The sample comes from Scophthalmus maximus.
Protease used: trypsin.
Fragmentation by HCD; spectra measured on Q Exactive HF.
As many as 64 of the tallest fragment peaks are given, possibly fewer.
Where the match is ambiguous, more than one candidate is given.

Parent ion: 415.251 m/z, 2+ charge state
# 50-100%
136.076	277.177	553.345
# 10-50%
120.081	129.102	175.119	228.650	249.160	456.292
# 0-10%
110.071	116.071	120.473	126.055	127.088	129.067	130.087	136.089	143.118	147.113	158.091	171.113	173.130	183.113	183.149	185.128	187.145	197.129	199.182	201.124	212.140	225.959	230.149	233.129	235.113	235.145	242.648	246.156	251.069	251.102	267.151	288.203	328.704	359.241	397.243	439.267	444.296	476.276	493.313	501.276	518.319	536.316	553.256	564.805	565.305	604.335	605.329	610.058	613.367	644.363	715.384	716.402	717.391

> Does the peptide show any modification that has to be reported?
No, there is none to report.

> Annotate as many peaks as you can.
277.18 -> y5^2; 553.35 -> y5; 136.08 -> imm. Y; 456.29 -> y4; 249.16 -> a2; 228.65 -> y4^2; 175.12 -> y1; 359.24 -> y3; 536.32 -> y5-NH3; 158.09 -> y1-NH3; 185.13 -> internal-IA; 439.27 -> y4-NH3; 246.16 -> y2

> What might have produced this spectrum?
LYPPIAR
Conf.: secure, 99%
Close rivals: nothing close

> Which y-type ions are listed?
y1, y2, y3, y4 and y5.

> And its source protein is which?
Cytochrome P450 3A30-like (LOC118311907, A0A8D3BIJ6), residues 357 to 363; number of other genes with the same peptide: 2.

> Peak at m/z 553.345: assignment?
m/z 553.345 = y5; the last 5 residues (PPIAR), charge 1+.